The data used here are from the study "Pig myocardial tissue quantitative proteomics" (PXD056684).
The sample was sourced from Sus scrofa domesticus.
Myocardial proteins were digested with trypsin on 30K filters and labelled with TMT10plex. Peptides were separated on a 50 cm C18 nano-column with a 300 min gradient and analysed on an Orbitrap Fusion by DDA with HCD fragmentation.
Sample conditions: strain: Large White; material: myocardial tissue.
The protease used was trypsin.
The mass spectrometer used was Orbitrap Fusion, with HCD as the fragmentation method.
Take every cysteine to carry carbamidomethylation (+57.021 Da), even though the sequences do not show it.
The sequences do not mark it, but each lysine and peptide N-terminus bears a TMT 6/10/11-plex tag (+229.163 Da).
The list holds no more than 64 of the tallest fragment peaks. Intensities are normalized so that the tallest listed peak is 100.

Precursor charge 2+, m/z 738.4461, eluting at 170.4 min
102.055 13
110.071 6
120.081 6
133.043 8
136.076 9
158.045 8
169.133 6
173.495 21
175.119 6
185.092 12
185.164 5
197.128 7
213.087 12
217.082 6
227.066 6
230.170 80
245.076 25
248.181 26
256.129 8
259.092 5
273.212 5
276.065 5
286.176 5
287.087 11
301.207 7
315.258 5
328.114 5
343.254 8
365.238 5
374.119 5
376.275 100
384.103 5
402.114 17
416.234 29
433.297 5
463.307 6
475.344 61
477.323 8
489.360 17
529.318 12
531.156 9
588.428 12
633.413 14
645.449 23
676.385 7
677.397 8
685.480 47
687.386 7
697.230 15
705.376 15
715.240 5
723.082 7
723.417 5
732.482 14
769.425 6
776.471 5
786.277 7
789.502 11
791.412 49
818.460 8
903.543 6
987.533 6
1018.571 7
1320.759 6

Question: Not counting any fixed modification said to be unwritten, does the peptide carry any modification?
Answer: Modifications to report: none.

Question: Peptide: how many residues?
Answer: It contains 9 residues.

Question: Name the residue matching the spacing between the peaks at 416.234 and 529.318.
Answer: They sit 113.084 apart, and that matches leucine or isoleucine (L/I) (residue mass 113.084).

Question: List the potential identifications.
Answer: ADLFDPVIK [confident, 99%]

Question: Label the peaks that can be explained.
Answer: 120.081 -> imm F, 230.170 -> tag ion, 273.212 -> a1, 301.207 -> b1, 376.275 -> y1, 416.234 -> b2, 489.360 -> y2, 529.318 -> b3, 588.428 -> y3, 676.385 -> b4, 685.480 -> y4, 791.412 -> b5, 987.533 -> b7

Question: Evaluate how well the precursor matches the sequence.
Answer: From the calculated m/z, 738.4473, an error of -1.7 ppm follows.

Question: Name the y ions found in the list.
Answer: y1, y2, y3 and y4.

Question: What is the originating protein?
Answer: Creatine kinase S-type, mitochondrial (CKMT2, A0A8D0TDG9), residues 196 to 204 (shared; other genes: 4).